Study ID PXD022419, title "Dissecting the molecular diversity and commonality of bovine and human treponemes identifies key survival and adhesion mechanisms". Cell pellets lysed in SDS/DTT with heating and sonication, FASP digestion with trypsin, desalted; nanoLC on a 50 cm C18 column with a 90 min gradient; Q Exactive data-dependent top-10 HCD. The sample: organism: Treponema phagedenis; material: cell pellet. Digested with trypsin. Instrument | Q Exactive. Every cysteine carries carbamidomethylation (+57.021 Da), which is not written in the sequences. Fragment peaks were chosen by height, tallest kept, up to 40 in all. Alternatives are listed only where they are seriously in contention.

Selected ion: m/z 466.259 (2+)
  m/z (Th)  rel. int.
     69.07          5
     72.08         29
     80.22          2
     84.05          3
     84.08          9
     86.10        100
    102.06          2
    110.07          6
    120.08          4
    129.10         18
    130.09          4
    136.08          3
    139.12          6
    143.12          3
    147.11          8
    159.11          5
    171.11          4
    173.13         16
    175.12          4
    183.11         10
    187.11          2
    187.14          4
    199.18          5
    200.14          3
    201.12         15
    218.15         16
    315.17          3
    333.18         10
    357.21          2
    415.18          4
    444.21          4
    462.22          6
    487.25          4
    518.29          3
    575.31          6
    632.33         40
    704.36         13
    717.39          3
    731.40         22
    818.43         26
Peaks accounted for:
mz,ion
147.11,y_1
218.15,y_2
333.18,y_3
462.22,y_4
575.31,y_5
632.33,y_6
731.40,y_7
818.43,y_8
201.12,b_2
357.21,b_4
129.10,y_1-H2O
130.09,y_1-NH3
200.14,y_2-H2O
315.17,y_3-H2O
444.21,y_4-H2O
183.11,b_2-H2O
173.13,a_2
143.12,int. GL-CO
159.11,int. SV-CO
171.11,int. GL
187.11,int. SV
415.18,int. GLED
72.08,imm. V
84.05,imm. E-H2O
84.08,imm. K-NH3
86.10,imm. L/I
102.06,imm. E
Peptide call: ISVGLEDAK
Confidence: 0.99
Formula: C40H70N10O15
Calculated monoisotopic mass: 930.5022 Da
Cleavages seen: 8 of 8
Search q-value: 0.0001
Observed mass: 930.503 Da
Order taken from the database: none